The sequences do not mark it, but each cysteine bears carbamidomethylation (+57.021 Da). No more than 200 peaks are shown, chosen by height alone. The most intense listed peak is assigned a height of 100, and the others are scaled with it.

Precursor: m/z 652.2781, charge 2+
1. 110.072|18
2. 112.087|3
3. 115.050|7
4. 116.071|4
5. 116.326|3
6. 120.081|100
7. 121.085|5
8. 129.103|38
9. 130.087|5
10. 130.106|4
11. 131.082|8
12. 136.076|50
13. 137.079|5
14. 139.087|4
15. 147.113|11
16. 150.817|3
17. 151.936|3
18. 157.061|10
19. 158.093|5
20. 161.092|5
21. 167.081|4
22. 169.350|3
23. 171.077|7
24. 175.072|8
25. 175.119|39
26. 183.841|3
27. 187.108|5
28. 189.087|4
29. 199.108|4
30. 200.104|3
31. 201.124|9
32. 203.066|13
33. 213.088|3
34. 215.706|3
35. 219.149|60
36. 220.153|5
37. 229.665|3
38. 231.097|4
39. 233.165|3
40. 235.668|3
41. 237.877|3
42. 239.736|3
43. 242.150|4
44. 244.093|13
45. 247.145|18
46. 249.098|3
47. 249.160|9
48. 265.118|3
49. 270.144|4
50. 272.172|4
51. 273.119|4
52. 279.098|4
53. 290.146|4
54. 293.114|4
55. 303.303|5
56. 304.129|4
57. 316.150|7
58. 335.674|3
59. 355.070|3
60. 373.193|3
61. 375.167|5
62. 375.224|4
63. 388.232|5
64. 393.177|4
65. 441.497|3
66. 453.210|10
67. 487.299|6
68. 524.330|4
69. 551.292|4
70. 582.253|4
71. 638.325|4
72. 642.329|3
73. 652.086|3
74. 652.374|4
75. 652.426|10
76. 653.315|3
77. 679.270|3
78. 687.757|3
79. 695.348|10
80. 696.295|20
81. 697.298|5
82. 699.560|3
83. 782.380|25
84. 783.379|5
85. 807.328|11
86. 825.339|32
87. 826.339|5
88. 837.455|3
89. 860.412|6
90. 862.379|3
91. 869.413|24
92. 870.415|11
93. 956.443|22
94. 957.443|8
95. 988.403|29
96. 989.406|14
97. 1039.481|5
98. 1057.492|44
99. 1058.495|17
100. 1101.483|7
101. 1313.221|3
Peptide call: SDLYENEYDR
Estimated probability: 99%
Modifications: none
Error: +4.0 ppm
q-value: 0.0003
From protein: Protein SON (Son, Q9QX47)
Residues whose order the peaks leave open: S1-D2
Peaks accounted for:
m/z 175.119: y1+
m/z 290.146: y2+
m/z 453.210: y3+
m/z 582.253: y4+
m/z 696.295: y5+
m/z 825.339: y6+
m/z 988.403: y7+
m/z 1101.483: y8+
m/z 203.066: b2+
m/z 316.150: b3+
m/z 158.093: y1-NH3+
m/z 273.119: y2-NH3+
m/z 679.270: y5-NH3+
m/z 807.328: y6-H2O+
m/z 175.072: a2+
m/z 112.087: imm. R-NH3
m/z 136.076: imm. Y
m/z 137.079: imm. Y iso1
m/z 697.298: y5+ iso1
m/z 826.339: y6+ iso1
m/z 989.406: y7+ iso1
Another precursor seems to contribute: FVTSSSGSYGGVR (2+, m/z 652.32): b2+ 247.145, y4+ 388.232, y5+ 551.292, y6+ 638.325, y7+ 695.348, y8+ 782.380, y9+ 869.413, y10+ 956.443, y11+ 1057.492

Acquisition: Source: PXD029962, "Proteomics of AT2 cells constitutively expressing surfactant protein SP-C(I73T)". Sample from Mus musculus. Proteomic comparison of isolated lung alveolar type 2 cells from postnatal day 21 mice. Mice carry the surfactant protein C I73T knock-in mutation, with or without AT2-specific Emc3 deletion, and are compared with controls. The aim is to see how Emc3 loss changes the proteome altered by the mutation. Conditions of this sample: strain: C57BL/6J; material: isolated lung alveolar type 2 cells; genotype: Sftpc I73T knock-in (I73T/CreERT). The protease used was trypsin. Data were collected with HCD fragmentation on Q Exactive HF.